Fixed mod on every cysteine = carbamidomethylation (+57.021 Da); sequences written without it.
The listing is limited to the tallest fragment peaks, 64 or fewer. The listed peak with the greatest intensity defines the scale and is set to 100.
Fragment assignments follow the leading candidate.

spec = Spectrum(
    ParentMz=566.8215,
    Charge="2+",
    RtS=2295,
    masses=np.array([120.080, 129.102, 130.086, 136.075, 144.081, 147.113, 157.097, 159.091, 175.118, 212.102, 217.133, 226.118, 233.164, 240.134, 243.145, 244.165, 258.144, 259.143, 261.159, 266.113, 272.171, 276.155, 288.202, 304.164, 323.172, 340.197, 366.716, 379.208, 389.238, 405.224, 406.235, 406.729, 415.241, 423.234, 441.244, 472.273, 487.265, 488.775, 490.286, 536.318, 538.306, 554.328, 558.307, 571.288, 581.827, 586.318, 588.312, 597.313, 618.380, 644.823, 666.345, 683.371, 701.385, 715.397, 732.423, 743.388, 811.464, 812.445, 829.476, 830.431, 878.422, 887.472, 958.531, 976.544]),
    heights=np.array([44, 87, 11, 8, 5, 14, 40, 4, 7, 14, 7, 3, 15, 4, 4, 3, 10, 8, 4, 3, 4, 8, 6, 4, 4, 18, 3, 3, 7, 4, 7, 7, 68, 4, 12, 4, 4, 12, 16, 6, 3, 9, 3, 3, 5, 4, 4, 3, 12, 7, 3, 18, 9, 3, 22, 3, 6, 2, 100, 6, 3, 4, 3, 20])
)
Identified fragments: 147.113 = y1, 276.155 = y2, 389.238 = y3, 490.286 = y4, 618.380 = y5, 732.423 = y6, 366.716 = y6++, 829.476 = y7, 415.241 = y7++, 976.544 = y8, 488.775 = y8++, 157.097 = b1, 304.164 = b2, 130.086 = y1-NH3, 258.144 = y2-H2O, 472.273 = y4-H2O, 715.397 = y6-NH3, 811.464 = y7-H2O, 812.445 = y7-NH3, 406.235 = y7-H2O++, 406.729 = y7-NH3++, 958.531 = y8-H2O, 129.102 = a1, 558.307 = precursor-NH3++, 212.102 = internal PN, 243.145 = internal NK, 340.197 = internal PNK, 441.244 = internal PNKT, 487.265 = internal FPNK, 554.328 = internal PNKTL, 683.371 = internal PNKTLE, 120.080 = imm. F
Interpretation: (+43.01)-IFPNKTLEK
Probability correct: 0.99
Molecular formula: C52H85N13O15 | Precursor mass error: -0.3 ppm | Protein match: Steroid 17-alpha-hydroxylase/17,20 lyase (CYP17A1, P05093) | Protein positions: 223-231 | Measured neutral mass: 1131.628 Da | Order taken from the database: none

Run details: The sample under study is from Homo sapiens. Conditions of this sample: clinical group: histologically normal; time: fetal; material: testis; extract: basic reversed-phase peptide fractionation; method: basic reversed-phase fractionation, LTQ Orbitrap Elite; fraction: 08. The protein sample was treated with trypsin for digestion. Spectra were acquired by HCD fragmentation.